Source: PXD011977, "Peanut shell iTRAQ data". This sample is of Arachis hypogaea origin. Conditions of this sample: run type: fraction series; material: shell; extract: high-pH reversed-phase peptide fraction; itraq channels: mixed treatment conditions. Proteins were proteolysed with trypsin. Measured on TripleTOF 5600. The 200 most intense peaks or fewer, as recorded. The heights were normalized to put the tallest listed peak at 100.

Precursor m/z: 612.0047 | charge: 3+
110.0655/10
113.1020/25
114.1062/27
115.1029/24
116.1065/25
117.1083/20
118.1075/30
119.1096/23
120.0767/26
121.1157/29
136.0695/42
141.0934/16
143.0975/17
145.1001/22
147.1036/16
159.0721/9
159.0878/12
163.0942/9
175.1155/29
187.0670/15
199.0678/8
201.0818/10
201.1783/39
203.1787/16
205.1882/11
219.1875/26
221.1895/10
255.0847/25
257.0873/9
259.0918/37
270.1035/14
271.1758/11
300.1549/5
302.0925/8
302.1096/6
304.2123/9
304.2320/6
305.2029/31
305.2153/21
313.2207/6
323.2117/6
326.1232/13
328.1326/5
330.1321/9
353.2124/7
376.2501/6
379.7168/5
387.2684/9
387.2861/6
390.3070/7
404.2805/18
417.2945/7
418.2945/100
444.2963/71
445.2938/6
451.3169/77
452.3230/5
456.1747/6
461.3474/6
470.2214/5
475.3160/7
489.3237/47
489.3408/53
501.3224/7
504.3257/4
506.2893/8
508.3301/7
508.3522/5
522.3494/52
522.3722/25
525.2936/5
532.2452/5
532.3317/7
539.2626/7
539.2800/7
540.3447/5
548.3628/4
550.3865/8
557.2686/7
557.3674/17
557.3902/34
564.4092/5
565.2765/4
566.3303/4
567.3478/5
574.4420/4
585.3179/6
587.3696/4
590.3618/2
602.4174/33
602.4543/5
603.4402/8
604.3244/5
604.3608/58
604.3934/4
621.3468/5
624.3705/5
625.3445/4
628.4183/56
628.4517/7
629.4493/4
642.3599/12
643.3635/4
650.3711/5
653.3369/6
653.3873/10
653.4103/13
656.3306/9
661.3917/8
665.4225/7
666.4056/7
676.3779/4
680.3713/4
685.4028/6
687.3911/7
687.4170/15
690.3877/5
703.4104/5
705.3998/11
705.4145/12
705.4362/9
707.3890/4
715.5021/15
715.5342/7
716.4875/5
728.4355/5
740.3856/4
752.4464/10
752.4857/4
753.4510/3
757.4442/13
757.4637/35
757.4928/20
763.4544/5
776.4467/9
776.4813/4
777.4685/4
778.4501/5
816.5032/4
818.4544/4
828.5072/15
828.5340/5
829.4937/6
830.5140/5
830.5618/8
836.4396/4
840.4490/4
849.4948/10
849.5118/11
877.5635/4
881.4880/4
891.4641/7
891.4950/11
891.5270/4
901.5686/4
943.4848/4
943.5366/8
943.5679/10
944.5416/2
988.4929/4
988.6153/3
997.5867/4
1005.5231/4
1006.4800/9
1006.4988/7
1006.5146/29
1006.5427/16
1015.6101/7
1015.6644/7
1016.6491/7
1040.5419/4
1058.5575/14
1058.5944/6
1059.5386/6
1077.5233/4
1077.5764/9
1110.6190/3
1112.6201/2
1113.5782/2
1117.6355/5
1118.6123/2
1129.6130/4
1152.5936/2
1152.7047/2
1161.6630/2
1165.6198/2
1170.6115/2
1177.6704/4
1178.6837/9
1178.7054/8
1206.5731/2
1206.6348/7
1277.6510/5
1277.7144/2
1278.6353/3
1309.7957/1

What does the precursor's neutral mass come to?
It is 1832.992 Da, since (m/z − 1.00728) × 3 gives that value.

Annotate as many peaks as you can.
- 113.1020: reporter ion
- 114.1062: reporter ion
- 115.1029: reporter ion
- 116.1065: reporter ion
- 117.1083: reporter ion
- 118.1075: reporter ion
- 119.1096: reporter ion
- 121.1157: reporter ion
- 175.1155: y1
- 271.1758: y2-NH3
- 305.2153: intact tag
- 387.2684: y3
- 390.3070: a1
- 418.2945: b1
- 444.2963: y4
- 461.3474: a2
- 489.3408: b2
- 540.3447: y5-NH3
- 557.3674: y5
- 604.3608: b3
- 628.4183: y6
- 687.3911: b4-H2O
- 705.4145: b4
- 757.4637: y7
- 776.4467: b5
- 828.5072: y8
- 891.4641: b6
- 943.5366: y9
- 944.5416: y9 iso1
- 988.4929: b7-H2O
- 1006.4988: b7
- 1040.5419: y10-H2O
- 1058.5575: y10
- 1059.5386: b8-H2O
- 1077.5233: b8
- 1206.5731: b9

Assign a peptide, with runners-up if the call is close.
[iTRAQ8plex]-IADTADDAEALGVIR
Reliability: very high

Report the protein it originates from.
hydroxyacylglutathione hydrolase (Ahy_A08g039037, A0A445BVB3), residues 308 to 322.

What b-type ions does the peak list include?
b1, b2, b3, b4, b5, b6, b7, b8 and b9.

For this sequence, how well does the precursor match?
The m/z calculates to 612.0002, so the error is +7.4 ppm.